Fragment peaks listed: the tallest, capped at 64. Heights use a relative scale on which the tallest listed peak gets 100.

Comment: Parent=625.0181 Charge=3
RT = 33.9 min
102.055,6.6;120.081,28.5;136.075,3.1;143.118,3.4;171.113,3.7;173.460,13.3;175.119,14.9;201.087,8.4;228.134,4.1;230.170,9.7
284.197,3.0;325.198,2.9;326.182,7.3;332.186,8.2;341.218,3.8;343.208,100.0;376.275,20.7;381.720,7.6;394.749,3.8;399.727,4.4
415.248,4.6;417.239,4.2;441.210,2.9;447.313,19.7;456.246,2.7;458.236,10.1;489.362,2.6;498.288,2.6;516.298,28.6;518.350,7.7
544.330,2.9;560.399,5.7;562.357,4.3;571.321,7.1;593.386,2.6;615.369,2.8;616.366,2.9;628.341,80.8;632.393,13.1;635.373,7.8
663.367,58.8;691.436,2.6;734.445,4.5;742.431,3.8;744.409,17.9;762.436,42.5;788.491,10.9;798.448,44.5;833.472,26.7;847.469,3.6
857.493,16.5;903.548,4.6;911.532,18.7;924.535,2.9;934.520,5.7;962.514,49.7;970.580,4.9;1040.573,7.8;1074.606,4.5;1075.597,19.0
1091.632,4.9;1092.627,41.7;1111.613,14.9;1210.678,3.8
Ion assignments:
343.208 → y3
628.341 → y6
663.367 → b4
962.514 → b7
798.448 → y7
762.436 → b5
516.298 → b3
120.081 → F immonium
833.472 → b6
1075.597 → b8
911.532 → y8
175.119 → y1
1111.613 → y10
458.236 → y4
230.170 → cleaved tag
201.087 → internal AE
1040.573 → y9
635.373 → a4
326.182 → y3-NH3
571.321 → y5
102.055 → E immonium
934.520 → a7
415.248 → b2
734.445 → a5
399.727 → y7 2+
228.134 → internal K(ac)G
1210.678 → y11
341.218 → internal LK(ac)G
171.113 → internal VA
143.118 → K(ac) immonium
284.197 → internal LK(ac)
325.198 → y3-H2O
441.210 → y4-NH3
456.246 → internal K(ac)GLD
498.288 → b3-H2O
ID: (tmt)-ANTFVAELK(ac)GLDPAR
Estimated confidence: good
Other candidates: none
Modifications: a TMT 6/10/11-plex tag on the N-terminus and acetylation on K9
Theoretical neutral mass: 1872.0308 Da
Matched intensity: 73%
Bond coverage: 12 of 14
Protein match: Malate dehydrogenase, mitochondrial (MDH2, P40926)
Location: 177-191
Neutral mass: 1872.032 Da
Stretches of unproven order: A1-N2, P13-A14

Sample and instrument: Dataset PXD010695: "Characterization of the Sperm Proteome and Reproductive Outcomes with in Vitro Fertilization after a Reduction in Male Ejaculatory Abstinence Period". Organism of origin: Homo sapiens. Recorded for this sample: material: sperm from semen; clinical group: normal. Proteolysis was carried out with trypsin. Instrument: Orbitrap Fusion (fragmentation by HCD).